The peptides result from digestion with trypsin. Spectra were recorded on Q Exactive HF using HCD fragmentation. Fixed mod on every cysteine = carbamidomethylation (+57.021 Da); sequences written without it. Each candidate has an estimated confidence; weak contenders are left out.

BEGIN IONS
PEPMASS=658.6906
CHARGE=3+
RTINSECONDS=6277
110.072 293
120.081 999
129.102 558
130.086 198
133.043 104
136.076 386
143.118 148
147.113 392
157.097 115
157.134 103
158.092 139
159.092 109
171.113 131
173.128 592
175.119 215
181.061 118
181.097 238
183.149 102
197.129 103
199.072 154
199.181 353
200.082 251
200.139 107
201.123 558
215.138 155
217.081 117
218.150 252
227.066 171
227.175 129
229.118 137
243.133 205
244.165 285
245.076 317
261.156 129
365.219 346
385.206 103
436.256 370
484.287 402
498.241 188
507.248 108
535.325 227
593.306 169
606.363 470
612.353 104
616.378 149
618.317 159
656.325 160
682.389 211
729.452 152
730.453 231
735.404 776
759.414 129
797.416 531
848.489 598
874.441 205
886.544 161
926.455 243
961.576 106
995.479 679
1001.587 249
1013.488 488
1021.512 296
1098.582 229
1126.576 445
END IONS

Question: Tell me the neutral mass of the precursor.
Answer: In daltons, 1973.050, from (m/z − 1.00728) × 3.

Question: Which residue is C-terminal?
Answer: Lysine, written K.

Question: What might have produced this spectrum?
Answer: VRVEPTDESLLEAVAFAK
Estimated probability: 99%

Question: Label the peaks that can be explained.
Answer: 120.081 is b2-NH3++; 735.404 is y7; 995.479 is b9-H2O; 848.489 is y8; 129.102 is y1-H2O; 201.123 is y2-NH3; 797.416 is b7; 1013.488 is b9; 606.363 is y6; 1126.576 is b10; 484.287 is b4; 147.113 is y1; 436.256 is y4; 199.181 is int(LL-CO); 365.219 is y3; 245.076 is int(DE); 218.150 is y2; 926.455 is b8; 1098.582 is a10; 535.325 is y5; 682.389 is b6; 243.133 is int(LE); 130.086 is y1-NH3; 498.241 is b9-H2O++; 227.066 is int(DE-H2O); 215.138 is int(LE-CO); 199.072 is int(TD-H2O); 143.118 is int(AV-CO); 229.118 is int(VE); 171.113 is int(AV); 227.175 is int(LL); 217.081 is int(TD); 507.248 is b9++; 200.139 is y2-H2O; 961.576 is y9

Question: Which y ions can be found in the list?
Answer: y1, y2, y3, y4, y5, y6, y7, y8 and y9.

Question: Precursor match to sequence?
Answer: Taking 658.6896 as the calculated m/z, the error equals +1.5 ppm.

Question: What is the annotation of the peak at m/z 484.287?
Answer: The signal at m/z 484.287 is annotated b4: the first 4 residues (VRVE), charge 1+.

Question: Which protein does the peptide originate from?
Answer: Probable hydroxyacid-oxoacid transhydrogenase, mitochondrial (GEV33_005195, A0A8J6LF28), residues 761 to 778.